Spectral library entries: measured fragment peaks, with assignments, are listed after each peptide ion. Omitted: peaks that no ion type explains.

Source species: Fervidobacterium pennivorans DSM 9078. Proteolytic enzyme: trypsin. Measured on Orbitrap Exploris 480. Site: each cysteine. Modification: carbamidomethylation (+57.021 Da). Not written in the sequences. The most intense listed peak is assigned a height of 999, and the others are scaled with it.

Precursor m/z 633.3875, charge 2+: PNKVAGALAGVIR
175.119	102	y1
184.108	62	a2
195.075	37	b2-NH3
212.103	268	b2
228.168	13	KV internal
243.145	105	NK internal
271.178	17	y2-NH3
288.203	18	y2
322.186	20	b3-H2O
323.171	107	b3-NH3
340.197	182	b3
342.214	34	NKV internal
411.272	19	a4
413.250	12	NKVA internal
421.256	79	b4-H2O
422.242	47	b4-NH3
439.266	226	b4
444.292	32	y4
493.275	12	b5-NH3
510.303	61	b5
515.328	53	y5
527.840	92	y11^2
584.860	27	y12^2
624.388	14	prec-H2O^2
624.876	44	prec-NH3^2
628.413	72	y6
638.361	18	b7
699.452	56	y7
756.472	390	y8
827.508	999	y9
926.577	557	y10
1054.671	138	y11
1168.718	34	y12
Certainty: 99%

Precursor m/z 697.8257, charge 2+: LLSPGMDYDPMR
127.087	25	PG-CO internal
136.076	33	imm(Y)
155.081	167	PG internal
157.097	128	SP-CO internal
158.092	13	y1-NH3
161.075	17	GM-CO internal
167.081	16	SP-H2O internal
175.119	124	y1
185.092	97	SP internal
189.069	17	GM internal
199.180	518	a2
201.124	65	LS internal
224.103	75	SPG-H2O internal
227.175	406	b2
242.113	111	SPG internal
247.076	12	MD internal
286.121	52	PGM internal
304.097	13	GMD internal
314.206	94	b3
373.155	28	SPGM internal
386.187	43	y3-NH3
401.149	116	PGMD internal
403.212	999	y3
501.211	14	y4-NH3
518.237	50	y4
541.225	540	y9^2
564.210	21	PGMDY internal
575.735	36	y10-H2O^2
584.742	110	y10^2
679.238	139	PGMDYD internal
681.303	227	y5
796.327	285	y6
927.368	176	y7
984.390	525	y8
1081.443	523	y9
1150.472	12	y10-H2O
1168.475	354	y10
Certainty: 99%

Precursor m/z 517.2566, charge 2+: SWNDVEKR
158.090	11	y1-NH3
159.091	108	imm(W)
175.119	222	y1
230.075	25	ND internal
246.124	791	a2
274.118	346	b2
286.185	26	y2-NH3
301.127	16	WN internal
303.214	200	y2
329.142	23	NDV internal
380.702	66	y6^2
432.257	91	y3
465.225	50	y7-NH3^2
473.735	37	y7^2
503.183	34	b4
508.741	16	prec-NH3^2
531.326	206	y4
628.337	19	y5-H2O
629.325	26	y5-NH3
646.351	260	y5
743.367	251	y6-NH3
760.394	999	y6
Certainty: 99%

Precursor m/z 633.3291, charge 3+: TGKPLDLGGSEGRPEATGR
159.076	13	b2
175.119	22	y1
183.149	42	PL-CO internal
186.123	170	GK internal
211.144	18	PL internal
269.161	23	b3-H2O
287.171	53	b3
326.171	38	PLD internal
384.226	12	b4
404.226	22	y4
422.224	32	y8^2
537.941	47	y16^3
558.771	18	y11^2
580.640	38	y17^3
587.283	86	y12^2
612.332	11	b6
630.319	41	y6
643.825	197	y13^2
701.339	123	y14^2
757.881	80	y15^2
797.400	26	y16-H2O^2
797.899	53	y16-NH3^2
806.406	999	y16^2
843.441	12	y8
1156.532	15	y12-NH3
Certainty: 99%

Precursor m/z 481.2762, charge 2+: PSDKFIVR
120.081	603	imm(F)
157.096	256	a2
158.092	158	y1-NH3
175.119	818	y1
185.092	268	b2
274.187	107	y2
282.109	174	b3-H2O
300.118	112	b3
331.720	91	y5^2
387.273	134	y3
428.215	223	b4
432.751	264	y7^2
472.277	169	prec-H2O^2
534.340	518	y4
662.434	445	y5
777.462	459	y6
846.479	128	y7-H2O
847.466	103	y7-NH3
864.494	999	y7
Certainty: 99%

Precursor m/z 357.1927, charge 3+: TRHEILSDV
233.111	75	y2
241.132	96	b2-NH3
262.632	545	b4^2
319.173	548	b5^2
375.717	111	b6^2
395.211	158	b3
410.229	165	b7-H2O^2
524.257	999	b4
609.350	115	a5
637.343	798	b5
Certainty: 95%